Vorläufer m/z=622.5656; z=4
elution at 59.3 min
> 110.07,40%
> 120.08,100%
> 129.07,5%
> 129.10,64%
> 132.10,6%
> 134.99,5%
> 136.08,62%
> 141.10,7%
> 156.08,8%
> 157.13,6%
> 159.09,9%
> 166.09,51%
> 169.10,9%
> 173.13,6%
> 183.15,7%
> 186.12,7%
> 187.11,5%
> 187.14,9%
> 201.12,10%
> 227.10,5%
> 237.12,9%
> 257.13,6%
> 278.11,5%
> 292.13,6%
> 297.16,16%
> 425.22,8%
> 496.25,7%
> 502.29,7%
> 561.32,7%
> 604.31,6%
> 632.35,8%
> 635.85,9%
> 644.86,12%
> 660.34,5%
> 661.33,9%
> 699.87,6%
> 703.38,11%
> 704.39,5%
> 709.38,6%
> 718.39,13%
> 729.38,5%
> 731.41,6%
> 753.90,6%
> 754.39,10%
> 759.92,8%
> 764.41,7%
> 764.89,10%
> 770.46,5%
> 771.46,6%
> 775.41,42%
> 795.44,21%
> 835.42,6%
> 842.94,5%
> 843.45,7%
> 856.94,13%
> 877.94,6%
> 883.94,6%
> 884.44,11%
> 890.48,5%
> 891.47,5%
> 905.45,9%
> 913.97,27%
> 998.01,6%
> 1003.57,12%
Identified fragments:
166.09	y1+ +F
237.12	y2+ +A
661.33	y6+
890.48	b7+
1003.57	b8+ +L
502.29	b8++
644.86	b11++ +PST
718.39	b12++ +F
775.41	b13++ +N
856.94	b14++ +Y
913.97	b15++ +N
998.01	b17++ +PA
635.85	b11-H2O++
709.38	b12-H2O++
905.45	b15-NH3++
141.10	int. PA-CO
169.10	int. PA
257.13	int. QQ
278.11	int. NY
297.16	int. PAQ
425.22	int. PAQQ
496.25	int. PAQQA
110.07	H immonium
120.08	F immonium
136.08	Y immonium
Call: KLEERPHLPSTFNYNPAQQAF [firm, 99%]
Chemical formula: C113H167N31O33; Precursor mass error: -0.4 ppm; Neutral mass: 2486.233 Da; Residues whose order the peaks leave open: K1-H7, P9-T11, P16-A17

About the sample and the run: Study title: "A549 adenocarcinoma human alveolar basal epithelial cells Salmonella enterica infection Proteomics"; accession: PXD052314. The study covers Escherichia coli and Homo sapiens. The sample: strain: A549; material: cells. Enzyme field: none; sample not digested. Instrument: Orbitrap Exploris 480 (fragmentation by HCD).